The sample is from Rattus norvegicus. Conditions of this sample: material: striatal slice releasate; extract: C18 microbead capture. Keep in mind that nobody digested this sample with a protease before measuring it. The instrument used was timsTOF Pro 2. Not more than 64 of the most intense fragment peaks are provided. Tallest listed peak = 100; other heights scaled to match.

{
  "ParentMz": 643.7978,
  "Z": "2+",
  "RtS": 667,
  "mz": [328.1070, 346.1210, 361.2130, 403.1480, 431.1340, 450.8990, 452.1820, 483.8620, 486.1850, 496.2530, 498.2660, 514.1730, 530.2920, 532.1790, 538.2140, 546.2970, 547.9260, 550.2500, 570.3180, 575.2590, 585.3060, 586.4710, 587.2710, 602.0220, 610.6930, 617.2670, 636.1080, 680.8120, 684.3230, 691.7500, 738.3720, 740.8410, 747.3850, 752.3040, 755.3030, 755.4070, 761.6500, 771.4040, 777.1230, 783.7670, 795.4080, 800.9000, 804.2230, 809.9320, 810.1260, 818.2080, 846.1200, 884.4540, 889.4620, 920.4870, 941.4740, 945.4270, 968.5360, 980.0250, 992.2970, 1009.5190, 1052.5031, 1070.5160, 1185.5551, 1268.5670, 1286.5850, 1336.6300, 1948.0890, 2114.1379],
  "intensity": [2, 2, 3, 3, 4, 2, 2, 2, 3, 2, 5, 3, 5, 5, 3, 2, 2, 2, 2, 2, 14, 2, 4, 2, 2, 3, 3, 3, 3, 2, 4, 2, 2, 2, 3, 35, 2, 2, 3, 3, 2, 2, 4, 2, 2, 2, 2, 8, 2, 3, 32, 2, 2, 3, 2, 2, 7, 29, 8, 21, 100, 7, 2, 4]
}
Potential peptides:
- TDEGELGSHSVR, probability 0.99
Modifications: none | Monoisotopic mass: 1285.5899 Da | Precursor mass error: -6.8 ppm | Matched intensity: 65% | Bond coverage: 8 of 11 | Protein's organism: Rattus norvegicus | Neutral mass: 1285.581 Da | Order not fixed by the main ion series: L6-G7, S10-R12
Identified fragments:
328.1070 b3-H2O
346.1210 b3
361.2130 y3
403.1480 b4
431.1340 int(DEGE)
498.2660 y4
514.1730 b5-H2O
532.1790 b5
585.3060 y5
738.3720 y7-NH3
755.4070 y7
884.4540 y8
941.4740 y9
1052.5031 y10-H2O
1070.5160 y10
1185.5551 y11
1286.5850 precursor